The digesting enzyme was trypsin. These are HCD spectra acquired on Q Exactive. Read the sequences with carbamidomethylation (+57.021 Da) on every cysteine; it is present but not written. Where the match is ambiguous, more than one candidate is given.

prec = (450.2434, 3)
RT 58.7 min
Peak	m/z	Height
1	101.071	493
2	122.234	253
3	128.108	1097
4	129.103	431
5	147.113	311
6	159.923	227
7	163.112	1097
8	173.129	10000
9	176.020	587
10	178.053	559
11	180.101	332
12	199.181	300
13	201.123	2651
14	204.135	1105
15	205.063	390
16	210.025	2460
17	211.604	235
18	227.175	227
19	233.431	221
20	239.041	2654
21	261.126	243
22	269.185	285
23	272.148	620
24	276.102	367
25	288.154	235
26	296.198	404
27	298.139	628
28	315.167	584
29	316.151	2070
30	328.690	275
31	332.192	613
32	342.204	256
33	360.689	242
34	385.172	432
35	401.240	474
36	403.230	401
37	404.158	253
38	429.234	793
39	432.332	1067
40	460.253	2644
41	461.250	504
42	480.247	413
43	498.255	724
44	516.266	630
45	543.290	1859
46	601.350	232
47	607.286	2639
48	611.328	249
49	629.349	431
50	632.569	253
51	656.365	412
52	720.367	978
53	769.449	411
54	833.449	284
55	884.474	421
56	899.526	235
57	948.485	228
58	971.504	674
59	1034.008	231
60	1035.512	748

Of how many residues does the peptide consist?
13 amino acid residues.

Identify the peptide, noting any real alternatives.
SIISDLLM[Oxidation]GAQGK
Estimated confidence: confident

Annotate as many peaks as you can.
{"imm(Q)": 101.071, "y1-H2O": 129.103, "y1": 147.113, "a2": 173.129, "int. II-CO": 199.181, "b2": 201.123, "y2": 204.135, "int. M[Oxidation]G": 205.063, "int. II": 227.175, "int. LM[Oxidation]": 261.126, "int. M[Oxidation]GA": 276.102, "b3-H2O": 296.198, "int. ISD-H2O": 298.139, "y3-NH3": 315.167, "int. ISD": 316.151, "y7-CH4SO(2+)": 328.690, "y3": 332.192, "int. DLL": 342.204, "y7(2+)": 360.689, "b4": 401.240, "y4": 403.230, "int. M[Oxidation]GAQ": 404.158, "int. IISD": 429.234, "y5": 460.253, "b5-H2O": 498.255, "b5": 516.266, "y6-CH4SO": 543.290, "y6": 607.286, "b6": 629.349, "y7": 720.367, "y8": 833.449, "y9": 948.485, "y10": 1035.512}